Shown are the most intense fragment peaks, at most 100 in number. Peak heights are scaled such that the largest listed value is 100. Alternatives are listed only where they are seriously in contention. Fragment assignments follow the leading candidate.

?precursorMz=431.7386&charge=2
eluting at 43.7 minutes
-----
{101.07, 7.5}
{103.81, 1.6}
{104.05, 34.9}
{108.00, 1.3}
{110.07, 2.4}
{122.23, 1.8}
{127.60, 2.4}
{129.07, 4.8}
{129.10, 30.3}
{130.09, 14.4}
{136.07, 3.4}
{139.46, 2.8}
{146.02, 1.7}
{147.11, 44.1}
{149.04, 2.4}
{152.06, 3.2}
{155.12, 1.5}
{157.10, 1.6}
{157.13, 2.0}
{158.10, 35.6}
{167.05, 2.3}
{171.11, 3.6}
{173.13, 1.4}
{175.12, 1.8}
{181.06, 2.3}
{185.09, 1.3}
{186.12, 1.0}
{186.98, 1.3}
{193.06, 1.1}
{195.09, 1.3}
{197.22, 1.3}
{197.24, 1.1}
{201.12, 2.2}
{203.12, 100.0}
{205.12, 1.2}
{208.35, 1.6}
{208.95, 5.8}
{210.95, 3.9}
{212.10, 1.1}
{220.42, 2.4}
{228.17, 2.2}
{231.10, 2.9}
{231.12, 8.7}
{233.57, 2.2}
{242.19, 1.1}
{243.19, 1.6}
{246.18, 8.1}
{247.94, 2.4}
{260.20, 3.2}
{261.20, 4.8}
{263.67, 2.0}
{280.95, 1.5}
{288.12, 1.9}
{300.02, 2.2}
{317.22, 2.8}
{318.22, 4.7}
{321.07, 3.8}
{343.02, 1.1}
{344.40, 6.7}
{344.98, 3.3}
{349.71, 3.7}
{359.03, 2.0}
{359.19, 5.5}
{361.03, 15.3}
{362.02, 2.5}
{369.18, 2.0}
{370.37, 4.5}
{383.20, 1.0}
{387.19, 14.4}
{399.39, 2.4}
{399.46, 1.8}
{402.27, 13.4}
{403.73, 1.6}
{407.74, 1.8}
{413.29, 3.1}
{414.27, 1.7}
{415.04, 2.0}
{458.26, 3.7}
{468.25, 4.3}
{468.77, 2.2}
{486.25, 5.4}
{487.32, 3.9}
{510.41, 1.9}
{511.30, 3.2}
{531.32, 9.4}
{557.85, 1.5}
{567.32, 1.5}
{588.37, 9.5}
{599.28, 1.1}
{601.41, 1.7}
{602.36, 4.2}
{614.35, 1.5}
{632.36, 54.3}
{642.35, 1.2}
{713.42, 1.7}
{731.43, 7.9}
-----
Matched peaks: 147.11 [y(1)+], 246.18 [y(2)+], 402.27 [y(4)+], 531.32 [y(5)+], 632.36 [y(6)+], 731.43 [y(7)+], 231.12 [b(2)+], 129.10 [y(1)-H2O+], 130.09 [y(1)-NH3+], 228.17 [y(2)-H2O+], 614.35 [y(6)-H2O+], 713.42 [y(7)-H2O+], 599.28 [b(6)-H2O+], 203.12 [a(2)+], 157.10 [int. GV], 173.13 [int. VT-CO], 201.12 [int. VT], 231.10 [int. TE], 288.12 [int. TEG], 387.19 [int. VTEG], 104.05 [imm(M)]
Top candidate: MVTEGVVK
Conf.: 99%
Close rivals: none
Mods: none | Mass error: -0.4 ppm | Intensity explained: 59% | Bond coverage: 6 of 7 | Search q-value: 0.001 | Protein match: Translation initiation factor IF-2 (infB, P0A706) | Residues: 816-823 | Precursor neutral mass: 861.463 Da | Peptide ends: one end was not made by the enzyme

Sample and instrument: Sample details: material: cell-free expression reaction (PURE system); time: 16 h at 37 °C; extract: tryptic digest. Protein digestion was performed with trypsin. Instrument of acquisition: Q Exactive.